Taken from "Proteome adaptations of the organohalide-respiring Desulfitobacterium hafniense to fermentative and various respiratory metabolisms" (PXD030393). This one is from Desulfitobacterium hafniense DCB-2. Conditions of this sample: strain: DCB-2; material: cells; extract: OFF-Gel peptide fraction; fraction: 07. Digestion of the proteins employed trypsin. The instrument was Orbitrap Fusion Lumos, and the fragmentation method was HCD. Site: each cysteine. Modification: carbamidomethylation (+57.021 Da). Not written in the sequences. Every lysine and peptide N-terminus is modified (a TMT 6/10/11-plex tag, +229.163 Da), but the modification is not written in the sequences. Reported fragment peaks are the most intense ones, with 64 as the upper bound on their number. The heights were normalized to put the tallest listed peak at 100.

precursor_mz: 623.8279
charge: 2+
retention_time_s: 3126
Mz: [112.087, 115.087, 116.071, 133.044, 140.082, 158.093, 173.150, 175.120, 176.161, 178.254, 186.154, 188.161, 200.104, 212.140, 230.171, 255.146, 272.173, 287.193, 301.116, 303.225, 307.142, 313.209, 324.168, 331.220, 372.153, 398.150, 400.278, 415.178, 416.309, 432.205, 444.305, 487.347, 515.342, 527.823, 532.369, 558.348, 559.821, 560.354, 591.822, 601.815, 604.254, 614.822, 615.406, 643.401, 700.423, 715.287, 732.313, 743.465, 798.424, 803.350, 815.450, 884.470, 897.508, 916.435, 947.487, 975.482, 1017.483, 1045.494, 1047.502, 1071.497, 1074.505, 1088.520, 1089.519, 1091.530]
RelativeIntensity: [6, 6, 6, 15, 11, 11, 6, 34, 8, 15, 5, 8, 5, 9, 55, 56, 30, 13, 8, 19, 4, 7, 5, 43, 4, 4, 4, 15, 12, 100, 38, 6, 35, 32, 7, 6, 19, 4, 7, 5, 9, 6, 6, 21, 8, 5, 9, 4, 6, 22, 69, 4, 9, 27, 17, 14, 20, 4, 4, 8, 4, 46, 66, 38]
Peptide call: TLAQGDCPR
Probability: 0.99
PTMs: only the fixed ones
Formula: C48[13C]4H88N15[15N]O17S
Theoretical neutral mass: 1245.6339 Da
Precursor mass error: +5.9 ppm
Share of listed intensity explained: 64%
Source protein: SAM-dependent methyltransferase (Dhaf_2731, B8FWE5)
Protein positions: 146-154
Measured neutral mass: 1245.641 Da
Order taken from the database: none
Ions assigned:
432.205 → y3
815.450 → b6
255.146 → y2-NH3
230.171 → cleaved tag
331.220 → b1
444.305 → b2
515.342 → b3
175.120 → y1
272.173 → y2
916.435 → y8
803.350 → y7
643.401 → b4
303.225 → a1
947.487 → a7
415.178 → y3-NH3
133.044 → imm(C(cam))
975.482 → b7
416.309 → a2
158.093 → y1-NH3
604.254 → y5
732.313 → y6
301.116 → internal QGD
700.423 → b5
487.347 → a3
112.087 → imm(R-NH3)
798.424 → b6-NH3
614.822 → p-H2O²⁺
615.406 → a4
200.104 → internal AQ
715.287 → y6-NH3
372.153 → internal AQGD